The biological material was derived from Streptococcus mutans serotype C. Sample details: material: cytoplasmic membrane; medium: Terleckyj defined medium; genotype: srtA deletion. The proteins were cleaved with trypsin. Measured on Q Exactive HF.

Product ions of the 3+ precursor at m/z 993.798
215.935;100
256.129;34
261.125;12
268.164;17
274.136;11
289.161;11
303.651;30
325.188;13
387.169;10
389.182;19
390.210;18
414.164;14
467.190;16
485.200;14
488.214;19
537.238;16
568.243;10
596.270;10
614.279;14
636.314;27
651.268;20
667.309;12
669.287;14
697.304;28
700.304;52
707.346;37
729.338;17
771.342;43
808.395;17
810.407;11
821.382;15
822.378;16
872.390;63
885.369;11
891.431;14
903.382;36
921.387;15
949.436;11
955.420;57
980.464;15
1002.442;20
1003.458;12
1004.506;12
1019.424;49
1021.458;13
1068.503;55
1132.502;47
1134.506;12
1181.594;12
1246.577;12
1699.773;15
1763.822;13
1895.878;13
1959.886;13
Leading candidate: TATYSYYAVPVAGSSDTLLM[Oxidation]TAYM[Oxidation]TNR
Chance of being right: 90%
Also possible: -
Monoisotopic mass: 2978.3678 Da
Share of listed intensity explained: 58%
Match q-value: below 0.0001
Source protein: Levansucrase (ftf, P11701)
Protein's organism: Streptococcus mutans
Peak assignments: y2 289.161, y3 390.210, y4 537.238, y5 700.304, y6 771.342, y7 872.390, y8 1019.424, y9 1132.502, y16 1763.822, y18 1959.886, y18^2 980.464, b3 274.136, b8 921.387, y6-CH4SO 707.346, y7-CH4SO 808.395, y8-CH4SO 955.420, y9-CH4SO 1068.503, y10-CH4SO 1181.594, b3-H2O 256.129, b6-H2O 669.287, b8-H2O 903.382, b9-H2O 1002.442, int. AVP 268.164, int. PVAG 325.188, int. YSY 414.164, int. SYYA 485.200